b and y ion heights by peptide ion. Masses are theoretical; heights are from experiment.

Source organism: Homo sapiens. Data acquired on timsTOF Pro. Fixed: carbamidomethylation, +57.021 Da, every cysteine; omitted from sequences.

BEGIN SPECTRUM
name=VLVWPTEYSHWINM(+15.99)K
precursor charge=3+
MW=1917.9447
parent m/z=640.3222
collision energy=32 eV
213.160 : 70 = b2, 498.307 : 75 = b4, 707.354 : 58 = y5, 711.330 : 100 = y11^2, 804.369 : 78 = y12^2,
844.413 : 37 = y6, 931.445 : 40 = y7, 1421.652 : 32 = y11
END SPECTRUM

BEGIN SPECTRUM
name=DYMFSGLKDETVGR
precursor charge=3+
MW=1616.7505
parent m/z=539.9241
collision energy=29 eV
331.209 : 61 = y3, 432.257 : 44 = y4, 531.283 : 88 = y10^2, 561.299 : 62 = y5, 604.817 : 55 = y11^2,
670.337 : 61 = y12^2, 676.326 : 68 = y6, 804.421 : 100 = y7, 974.527 : 31 = y9, 1061.559 : 18 = y10
END SPECTRUM

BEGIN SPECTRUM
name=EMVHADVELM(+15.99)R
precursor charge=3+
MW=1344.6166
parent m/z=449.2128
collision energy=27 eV
435.238 : 72 = y3, 543.274 : 62 = y9^2, 564.281 : 60 = y4, 663.349 : 43 = y5, 683.282 : 35 = b6,
782.350 : 100 = b7, 849.413 : 86 = y7, 911.393 : 40 = b8
END SPECTRUM

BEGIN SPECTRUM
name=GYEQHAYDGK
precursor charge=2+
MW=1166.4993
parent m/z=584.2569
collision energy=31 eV
204.134 : 79 = y2, 319.161 : 51 = y3, 350.135 : 61 = b3, 478.193 : 90 = b4, 482.225 : 29 = y4,
553.262 : 93 = y5, 615.252 : 100 = b5, 686.289 : 39 = b6, 690.321 : 60 = y6, 818.379 : 46 = y7,
849.353 : 98 = b7, 947.422 : 42 = y8, 964.380 : 79 = b8, 1021.401 : 50 = b9
END SPECTRUM

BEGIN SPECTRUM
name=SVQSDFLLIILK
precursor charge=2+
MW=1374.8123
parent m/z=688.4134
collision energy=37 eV
260.197 : 41 = y2, 315.166 : 100 = b3, 373.281 : 58 = y3, 402.198 : 46 = b4, 486.365 : 59 = y4,
599.449 : 64 = y5, 712.533 : 74 = y6, 777.378 : 24 = b7, 859.602 : 42 = y7, 974.628 : 38 = y8,
1003.546 : 40 = b9, 1061.661 : 45 = y9, 1189.719 : 62 = y10
END SPECTRUM

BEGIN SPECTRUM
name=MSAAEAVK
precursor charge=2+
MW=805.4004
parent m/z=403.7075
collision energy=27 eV
219.080 : 40 = b2, 317.218 : 58 = y3, 517.298 : 38 = y5, 588.335 : 100 = y6, 675.367 : 80 = y7
END SPECTRUM